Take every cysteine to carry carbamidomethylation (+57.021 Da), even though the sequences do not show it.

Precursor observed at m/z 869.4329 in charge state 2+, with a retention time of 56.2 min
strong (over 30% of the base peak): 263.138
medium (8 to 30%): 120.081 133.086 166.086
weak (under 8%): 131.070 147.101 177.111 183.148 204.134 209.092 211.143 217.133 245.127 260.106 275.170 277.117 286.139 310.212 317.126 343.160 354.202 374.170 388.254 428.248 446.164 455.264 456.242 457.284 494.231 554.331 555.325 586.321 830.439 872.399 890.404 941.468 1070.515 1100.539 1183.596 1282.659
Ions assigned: 166.086 is y1, 263.138 is y2, 260.106 is b2, 317.126 is b3, 890.404 is b8, 1100.539 is b10, 245.127 is y2-H2O, 374.170 is y3-H2O, 830.439 is y7-H2O, 872.399 is b8-H2O, 183.148 is PL-CO internal, 211.143 is PL internal, 277.117 is FE internal, 286.139 is GLD internal, 310.212 is PLV internal, 455.264 is PFPL internal, 554.331 is PFPLV internal, 586.321 is PLVFE internal, 120.081 is immonium F
Best hit: VCGLDTPFPLVFEPF
Assignment confidence: strong
Modifications: only the fixed ones | Theoretical neutral mass: 1736.8484 Da | Precursor error: +1.6 ppm | Share of listed intensity explained: 67% | Backbone bonds with an ion: 6 of 14 | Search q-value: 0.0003 | Peptide ends: one end was not made by the enzyme | Stretches of unproven order: V1-C2, L4-F8, P9-L10, V11-E13

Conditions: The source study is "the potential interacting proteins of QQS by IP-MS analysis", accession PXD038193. Sample source (organism): Arabidopsis thaliana. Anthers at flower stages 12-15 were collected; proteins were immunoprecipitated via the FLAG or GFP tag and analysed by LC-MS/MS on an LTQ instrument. The sample: material: anthers; time: flower stage 12-15; genotype: wild type; extract: anti-FLAG immunoprecipitation. Protease: trypsin. Measured on LTQ (HCD).